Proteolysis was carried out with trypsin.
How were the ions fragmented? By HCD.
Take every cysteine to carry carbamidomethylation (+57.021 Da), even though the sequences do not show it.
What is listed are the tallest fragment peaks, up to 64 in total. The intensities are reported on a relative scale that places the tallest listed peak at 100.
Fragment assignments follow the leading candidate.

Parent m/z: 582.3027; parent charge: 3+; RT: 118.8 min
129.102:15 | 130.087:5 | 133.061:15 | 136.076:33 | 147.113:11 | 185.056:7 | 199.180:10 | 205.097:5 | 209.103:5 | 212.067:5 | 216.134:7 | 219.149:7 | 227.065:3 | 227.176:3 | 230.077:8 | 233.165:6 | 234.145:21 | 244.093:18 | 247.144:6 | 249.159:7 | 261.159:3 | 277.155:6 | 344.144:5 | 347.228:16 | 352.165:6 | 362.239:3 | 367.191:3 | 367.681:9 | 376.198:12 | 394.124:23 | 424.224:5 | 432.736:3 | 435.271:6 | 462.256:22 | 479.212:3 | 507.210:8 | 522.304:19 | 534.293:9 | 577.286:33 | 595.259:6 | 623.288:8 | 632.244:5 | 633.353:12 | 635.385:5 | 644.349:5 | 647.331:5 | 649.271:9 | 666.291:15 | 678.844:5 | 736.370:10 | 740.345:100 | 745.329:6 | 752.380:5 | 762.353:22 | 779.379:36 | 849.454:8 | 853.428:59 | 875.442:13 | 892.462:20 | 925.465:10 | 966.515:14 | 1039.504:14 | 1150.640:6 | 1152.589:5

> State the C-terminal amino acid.
Lysine, K.

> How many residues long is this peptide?
Residues: 15.

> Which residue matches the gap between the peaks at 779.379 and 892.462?
The gap is 113.083, which matches leucine or isoleucine (L/I), residue mass 113.084.

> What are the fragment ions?
y1 +K (147.113), y2 +S (234.145), y3 +L (347.228), y4 +D (462.256), y5 +D (577.286), y6 +Y (740.345), y7 +I (853.428), y8 +I (966.515), y10 +AL (1150.640), y11^2 +H (644.349), b5 (595.259), b6 +A (666.291), b7 +L (779.379), b8 +I (892.462), y1-H2O (129.102), y1-NH3 (130.087), y2-H2O (216.134), b6-NH3 (649.271), b7-NH3 (762.353), b8-NH3 (875.442), internal LI-CO (199.180), internal HA (209.103), internal LI (227.176), internal IY-CO (249.159), internal IY (277.155), internal DDL (344.144), internal YDD (394.124), internal HALI (435.271), internal IYDD (507.210), immonium Y (136.076)

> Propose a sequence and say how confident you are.
[Carbamyl]-DNGKHALIIYDDLSK
Estimated probability: 0.90
Competing matches: DNGK[Carbamyl]HALIIYDDLSK - 0.05

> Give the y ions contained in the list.
y1, y2, y3, y4, y5, y6, y7, y8, y10 and y11.

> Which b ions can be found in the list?
b5, b6, b7 and b8.

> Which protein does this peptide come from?
ATP synthase F(1) complex subunit alpha, mitochondrial (ATP5F1A, P25705), residues 302 to 316.

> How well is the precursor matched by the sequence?
Theoretical m/z 582.3003; mass error +4.1 ppm.